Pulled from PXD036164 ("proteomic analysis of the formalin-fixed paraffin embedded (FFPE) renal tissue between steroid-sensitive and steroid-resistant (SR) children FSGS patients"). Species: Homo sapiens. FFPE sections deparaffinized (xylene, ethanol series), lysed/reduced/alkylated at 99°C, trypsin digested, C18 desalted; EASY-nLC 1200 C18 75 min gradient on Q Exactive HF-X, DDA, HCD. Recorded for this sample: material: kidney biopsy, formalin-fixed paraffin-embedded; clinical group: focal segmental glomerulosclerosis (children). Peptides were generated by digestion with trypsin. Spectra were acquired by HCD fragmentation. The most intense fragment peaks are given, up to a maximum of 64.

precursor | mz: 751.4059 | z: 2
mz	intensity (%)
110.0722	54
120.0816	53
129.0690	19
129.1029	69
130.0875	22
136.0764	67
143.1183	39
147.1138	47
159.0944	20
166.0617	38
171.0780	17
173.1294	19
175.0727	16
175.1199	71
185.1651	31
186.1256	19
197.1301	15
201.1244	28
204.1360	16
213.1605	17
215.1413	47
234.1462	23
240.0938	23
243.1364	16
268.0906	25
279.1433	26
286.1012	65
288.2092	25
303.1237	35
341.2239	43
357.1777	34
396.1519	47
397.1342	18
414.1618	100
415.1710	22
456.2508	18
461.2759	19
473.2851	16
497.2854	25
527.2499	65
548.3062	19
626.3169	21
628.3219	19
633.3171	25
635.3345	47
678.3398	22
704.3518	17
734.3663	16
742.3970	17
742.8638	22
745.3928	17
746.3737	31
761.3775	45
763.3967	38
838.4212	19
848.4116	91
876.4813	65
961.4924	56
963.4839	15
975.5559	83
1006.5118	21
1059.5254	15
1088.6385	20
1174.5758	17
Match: (fo)-EQQIVIQSSGGLSK
Probability correct: 0.90
PTMs: formylation on the N-terminus
Chemical formula: C63H108N18O24
Share of listed intensity explained: 40%
Bond coverage: 10 of 13
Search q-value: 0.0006
Protein: Stress-70 protein, mitochondrial (HSPA9, P38646)
Residues whose order the peaks leave open: E1-Q2, G10-L12
Fragment matches:
m/z 129.1029: y1-H2O
m/z 130.0875: y1-NH3
m/z 147.1138: y1
m/z 234.1462: y2
m/z 268.0906: b2-H2O
m/z 286.1012: b2
m/z 396.1519: b3-H2O
m/z 397.1342: b3-NH3
m/z 414.1618: b3
m/z 461.2759: y5
m/z 527.2499: b4
m/z 548.3062: y6
m/z 626.3169: b5
m/z 635.3345: y7
m/z 742.3970: precursor-H2O++
m/z 745.3928: y8-H2O
m/z 746.3737: y8-NH3
m/z 763.3967: y8
m/z 876.4813: y9
m/z 975.5559: y10
m/z 1088.6385: y11